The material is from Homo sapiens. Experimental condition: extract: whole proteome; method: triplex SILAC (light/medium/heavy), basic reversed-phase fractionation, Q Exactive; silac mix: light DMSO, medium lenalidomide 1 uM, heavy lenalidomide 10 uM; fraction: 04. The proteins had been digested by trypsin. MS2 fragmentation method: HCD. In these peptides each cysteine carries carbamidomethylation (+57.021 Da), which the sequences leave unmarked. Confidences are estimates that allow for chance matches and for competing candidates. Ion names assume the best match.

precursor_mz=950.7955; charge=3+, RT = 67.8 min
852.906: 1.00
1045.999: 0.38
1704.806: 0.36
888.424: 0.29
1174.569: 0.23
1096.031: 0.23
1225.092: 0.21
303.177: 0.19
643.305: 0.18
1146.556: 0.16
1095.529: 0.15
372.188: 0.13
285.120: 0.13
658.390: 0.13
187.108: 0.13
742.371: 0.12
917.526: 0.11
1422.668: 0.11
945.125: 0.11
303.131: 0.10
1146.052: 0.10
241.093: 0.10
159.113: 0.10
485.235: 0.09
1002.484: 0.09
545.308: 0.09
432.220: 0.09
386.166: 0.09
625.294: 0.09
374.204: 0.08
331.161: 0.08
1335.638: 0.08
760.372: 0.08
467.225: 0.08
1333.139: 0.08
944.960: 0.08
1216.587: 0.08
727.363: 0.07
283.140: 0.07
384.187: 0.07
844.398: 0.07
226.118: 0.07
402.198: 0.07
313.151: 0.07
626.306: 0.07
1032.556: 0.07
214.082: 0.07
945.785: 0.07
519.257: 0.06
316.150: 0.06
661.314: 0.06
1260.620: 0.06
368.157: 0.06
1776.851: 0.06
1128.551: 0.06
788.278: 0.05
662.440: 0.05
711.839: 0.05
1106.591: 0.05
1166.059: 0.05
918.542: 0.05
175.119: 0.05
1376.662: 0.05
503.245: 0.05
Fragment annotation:
175.119: y(1)
303.177: y(2)
432.220: y(3)
545.308: y(4)
658.390: y(5)
917.526: y(7)
1032.556: y(8)
1335.638: y(11)
1422.668: y(12)
711.839: y(12)^2
1704.806: y(15)
852.906: y(15)^2
888.424: y(16)^2
944.960: y(17)^2
1002.484: y(18)^2
1045.999: y(19)^2
1095.529: y(20)^2
1146.052: y(21)^2
1174.569: y(22)^2
1225.092: y(23)^2
187.108: b(2)
331.161: b(4)
402.198: b(5)
503.245: b(6)
661.314: b(8)
1146.556: b(13)
844.398: y(15)-NH3^2
1166.059: y(22)-NH3^2
1216.587: y(23)-NH3^2
226.118: b(3)-H2O
313.151: b(4)-H2O
384.187: b(5)-H2O
485.235: b(6)-H2O
643.305: b(8)-H2O
742.371: b(9)-H2O
1128.551: b(13)-H2O
159.113: a(2)
374.204: a(5)
945.125: precursor-NH3^3
283.140: internal-PGQ
303.131: internal-SGSA
316.150: internal-SDL
1096.031: y(20)^2 isotope
Candidates: {"VSGSATGTVSDLAPGQSGMDDMKLLEQR": "firm"}
Mods: none; Molecular formula: C116H196N34O45S2; Monoisotopic mass: 2849.3535 Da; Mass error: +3.9 ppm; Matched intensity: 79%; Cleavages seen: 20 of 27; Protein match: Pre-mRNA-splicing factor SYF1 (XAB2, Q9HCS7); Residues: 748-775; Precursor neutral mass: 2849.365 Da; Residues the ladder does not order: V1-S2, G3-S4, P14-Q16, G18-D20, M22-K23